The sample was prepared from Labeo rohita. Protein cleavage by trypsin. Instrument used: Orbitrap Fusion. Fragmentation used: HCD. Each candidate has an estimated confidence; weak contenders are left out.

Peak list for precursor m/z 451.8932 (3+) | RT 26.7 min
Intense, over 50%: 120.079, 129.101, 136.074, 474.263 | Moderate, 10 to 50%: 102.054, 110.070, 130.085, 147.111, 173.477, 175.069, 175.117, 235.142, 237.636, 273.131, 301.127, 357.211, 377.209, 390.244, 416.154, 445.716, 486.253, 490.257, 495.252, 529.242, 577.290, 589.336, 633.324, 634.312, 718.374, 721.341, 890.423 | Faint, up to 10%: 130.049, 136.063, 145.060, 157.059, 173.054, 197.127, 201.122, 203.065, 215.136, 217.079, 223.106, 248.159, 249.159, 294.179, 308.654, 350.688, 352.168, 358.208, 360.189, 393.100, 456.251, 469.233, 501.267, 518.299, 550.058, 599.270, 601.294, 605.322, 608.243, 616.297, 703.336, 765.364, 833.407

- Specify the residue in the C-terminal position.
  That is lysine (K).

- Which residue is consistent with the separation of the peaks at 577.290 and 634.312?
  It works out to 57.022, which fits glycine (G) (residue mass 57.021).

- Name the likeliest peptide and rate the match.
  1. KLDEFSGSNQTK, probability 99%

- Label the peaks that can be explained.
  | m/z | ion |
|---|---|
| 102.054 | E immonium |
| 120.079 | F immonium |
| 129.101 | y1-H2O |
| 130.085 | y1-NH3 |
| 147.111 | y1 |
| 248.159 | y2 |
| 308.654 | b5-NH3++ |
| 352.168 | b6-NH3++ |
| 357.211 | b3 |
| 358.208 | y3-H2O |
| 486.253 | b4 |
| 490.257 | y4 |
| 577.290 | y5 |
| 605.322 | a5 |
| 616.297 | b5-NH3 |
| 633.324 | b5 |
| 634.312 | y6 |
| 721.341 | y7 |

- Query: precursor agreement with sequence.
  The error is +0.4 ppm, given a calculated m/z of 451.8930.